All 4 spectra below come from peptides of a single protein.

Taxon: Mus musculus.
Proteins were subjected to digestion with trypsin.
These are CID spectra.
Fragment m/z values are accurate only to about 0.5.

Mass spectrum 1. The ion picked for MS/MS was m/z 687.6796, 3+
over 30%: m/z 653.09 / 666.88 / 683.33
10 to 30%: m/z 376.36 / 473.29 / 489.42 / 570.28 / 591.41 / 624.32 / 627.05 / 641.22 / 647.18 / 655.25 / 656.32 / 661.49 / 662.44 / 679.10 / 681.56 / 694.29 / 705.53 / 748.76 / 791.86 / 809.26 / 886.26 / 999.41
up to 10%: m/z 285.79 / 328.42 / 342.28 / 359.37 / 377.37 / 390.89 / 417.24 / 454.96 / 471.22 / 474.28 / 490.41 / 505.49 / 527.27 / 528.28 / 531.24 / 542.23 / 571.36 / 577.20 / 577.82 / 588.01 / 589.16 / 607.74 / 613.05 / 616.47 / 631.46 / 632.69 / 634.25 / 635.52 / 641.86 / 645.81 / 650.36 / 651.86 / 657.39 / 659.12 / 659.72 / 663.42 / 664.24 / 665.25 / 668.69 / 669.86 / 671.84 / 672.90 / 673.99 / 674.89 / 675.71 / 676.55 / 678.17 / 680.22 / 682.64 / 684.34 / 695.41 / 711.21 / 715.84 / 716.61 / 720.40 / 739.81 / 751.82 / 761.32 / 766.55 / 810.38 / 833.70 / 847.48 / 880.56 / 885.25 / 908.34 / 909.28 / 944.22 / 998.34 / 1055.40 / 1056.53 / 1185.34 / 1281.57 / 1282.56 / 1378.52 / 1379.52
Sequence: [TMT6plex]-ENPLPPEFVDYNNQR
ID confidence: almost certain, 99%
Fragment annotation:
mz,ion
417.24,y3
531.24,y4
694.29,y5
809.26,y6
908.34,y7
1055.40,y8
528.28,y8 2+
1281.57,y10
641.22,y10 2+
1378.52,y11
473.29,b2
570.28,b3
683.33,b4
627.05,b9 2+
474.28,b2 M+1
571.36,b3 M+1
695.41,y5 M+1
810.38,y6 M+1
909.28,y7 M+1
1282.56,y10 M+1

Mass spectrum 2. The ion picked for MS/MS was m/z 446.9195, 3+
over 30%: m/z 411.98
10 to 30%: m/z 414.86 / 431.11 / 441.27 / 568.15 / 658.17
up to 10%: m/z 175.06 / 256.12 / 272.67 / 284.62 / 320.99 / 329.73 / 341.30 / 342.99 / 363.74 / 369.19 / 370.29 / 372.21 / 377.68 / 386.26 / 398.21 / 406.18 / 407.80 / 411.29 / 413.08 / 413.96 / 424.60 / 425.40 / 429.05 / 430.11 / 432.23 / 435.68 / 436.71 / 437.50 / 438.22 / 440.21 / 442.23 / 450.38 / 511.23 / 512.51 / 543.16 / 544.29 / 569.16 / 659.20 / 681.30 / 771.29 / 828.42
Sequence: [TMT6plex]-SNLNIGAAGHR
ID confidence: almost certain, 99%
Fragment annotation:
mz,ion
369.19,y3
440.21,y4
511.23,y5
568.15,y6
284.62,y6 2+
681.30,y7
341.30,y7 2+
398.21,y8 2+
431.11,b2
544.29,b3
658.17,b4
771.29,b5
386.26,b5 2+
414.86,b6 2+
450.38,b7 2+
370.29,y3 M+1
432.23,b2 M+1
569.16,y6 M+1
659.20,b4 M+1

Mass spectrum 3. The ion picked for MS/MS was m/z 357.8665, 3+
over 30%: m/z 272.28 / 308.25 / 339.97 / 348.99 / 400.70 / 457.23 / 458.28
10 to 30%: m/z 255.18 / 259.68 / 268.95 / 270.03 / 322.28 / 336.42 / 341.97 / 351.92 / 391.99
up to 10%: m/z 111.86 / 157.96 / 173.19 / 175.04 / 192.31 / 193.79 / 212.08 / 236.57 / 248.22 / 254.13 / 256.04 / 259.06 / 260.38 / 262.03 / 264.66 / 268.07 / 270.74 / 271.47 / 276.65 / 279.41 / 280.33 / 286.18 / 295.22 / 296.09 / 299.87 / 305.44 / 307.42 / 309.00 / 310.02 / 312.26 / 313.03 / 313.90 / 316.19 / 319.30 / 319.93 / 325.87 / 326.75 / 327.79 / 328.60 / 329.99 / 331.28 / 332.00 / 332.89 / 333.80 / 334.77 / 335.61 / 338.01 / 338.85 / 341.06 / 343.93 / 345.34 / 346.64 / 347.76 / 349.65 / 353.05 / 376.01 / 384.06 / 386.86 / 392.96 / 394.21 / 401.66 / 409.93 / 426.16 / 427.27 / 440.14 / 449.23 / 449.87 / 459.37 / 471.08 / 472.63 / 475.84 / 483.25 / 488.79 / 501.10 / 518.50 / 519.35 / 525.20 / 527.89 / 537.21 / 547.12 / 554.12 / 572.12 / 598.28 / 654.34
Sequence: [TMT6plex]-RGGDGQPR
ID confidence: almost certain, 99%
Fragment annotation:
mz,ion
272.28,y2
457.23,y4
308.25,b4 2+
400.70,b6 2+
255.18,y2-NH3
391.99,b6-H2O 2+
351.92,prec-H2O 3+

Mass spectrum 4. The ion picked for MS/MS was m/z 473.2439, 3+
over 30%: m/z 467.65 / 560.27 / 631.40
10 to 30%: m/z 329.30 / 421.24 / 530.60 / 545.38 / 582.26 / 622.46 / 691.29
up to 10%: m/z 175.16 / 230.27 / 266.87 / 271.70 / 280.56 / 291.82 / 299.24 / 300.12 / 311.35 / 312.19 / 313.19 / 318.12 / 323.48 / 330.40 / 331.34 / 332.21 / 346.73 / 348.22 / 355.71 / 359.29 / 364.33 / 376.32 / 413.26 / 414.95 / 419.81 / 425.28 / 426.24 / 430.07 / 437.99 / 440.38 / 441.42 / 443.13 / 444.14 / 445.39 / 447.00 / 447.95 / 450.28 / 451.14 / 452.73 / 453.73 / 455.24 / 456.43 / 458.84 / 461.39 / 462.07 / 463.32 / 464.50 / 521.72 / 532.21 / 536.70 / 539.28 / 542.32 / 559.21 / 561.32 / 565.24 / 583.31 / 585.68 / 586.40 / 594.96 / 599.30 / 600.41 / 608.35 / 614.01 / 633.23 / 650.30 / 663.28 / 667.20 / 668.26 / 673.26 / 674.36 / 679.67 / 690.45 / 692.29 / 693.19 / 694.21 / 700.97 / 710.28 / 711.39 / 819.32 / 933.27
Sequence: [TMT6plex]-ENSMQNRPGR
ID confidence: almost certain, 99%
Fragment annotation:
mz,ion
175.16,y1
329.30,y3
430.07,y7 2+
530.60,y9 2+
359.29,b1
560.27,b3
691.29,b4
819.32,b5
545.38,b7 2+
622.46,b9 2+
582.26,y5-NH3
464.50,y8-H2O 2+
455.24,b2-H2O
542.32,b3-H2O
445.39,a2
561.32,b3 M+1
583.31,y5-NH3 M+1
692.29,b4 M+1

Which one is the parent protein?
Tudor domain-containing protein 3 (Tdrd3, Q91W18).

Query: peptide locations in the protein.
SNLNIGAAGHR (252-262), ENSMQNRPGR (500-509), ENPLPPEFVDYNNQR (518-532), RGGDGQPR (719-726).

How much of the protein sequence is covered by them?
In residues: 44 of 743, or 6%.